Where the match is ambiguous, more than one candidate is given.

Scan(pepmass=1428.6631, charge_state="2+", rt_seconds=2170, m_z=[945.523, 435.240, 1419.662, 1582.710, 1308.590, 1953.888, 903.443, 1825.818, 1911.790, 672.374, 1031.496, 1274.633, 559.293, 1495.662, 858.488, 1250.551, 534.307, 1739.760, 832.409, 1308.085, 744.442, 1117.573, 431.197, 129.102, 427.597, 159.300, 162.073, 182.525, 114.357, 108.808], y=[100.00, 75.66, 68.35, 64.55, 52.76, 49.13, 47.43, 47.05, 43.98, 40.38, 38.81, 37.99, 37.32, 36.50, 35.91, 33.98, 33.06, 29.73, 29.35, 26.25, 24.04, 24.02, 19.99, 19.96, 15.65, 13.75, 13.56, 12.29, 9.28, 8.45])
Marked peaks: y1-18 129.10; internal DAMI 431.20; y3 435.24; y4 534.31; b5 559.29; b6 672.37; y6 744.44; b7 832.41; y8 858.49; b8 903.44; y9 945.52; b10 1031.50; y11 1117.57; y25(2+) 1250.55; b13 1274.63; y26(2+) 1308.09; y26(2+) 13C 1308.59; parent-18(2+) 1419.66; y14 1495.66; y15 1582.71; b17 1739.76; y18 1825.82; b19 1911.79; y20 1953.89
Assignment: IKDAMIC(+57.02)AGASGVSSC(+57.02)MGDSGGPLVC(+57.02)KK
ID confidence: 99%
Modifications: carbamidomethylation on C7, carbamidomethylation on C16 and carbamidomethylation on C26
Chemical formula: C115H198N34O40S5
Calculated mass: 2855.3108 Da
Error: +0.3 ppm
Cleavages seen: 15 of 27
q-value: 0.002
Residues whose order the peaks leave open: I1-K2, A4-M5, G9-A10, S11-V13, S15-M17, G18-D19, P23-L24, C26-K28

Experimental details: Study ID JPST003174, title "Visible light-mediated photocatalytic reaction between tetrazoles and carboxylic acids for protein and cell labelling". Proteins were digested with trypsin. Fragmentation type: HCD.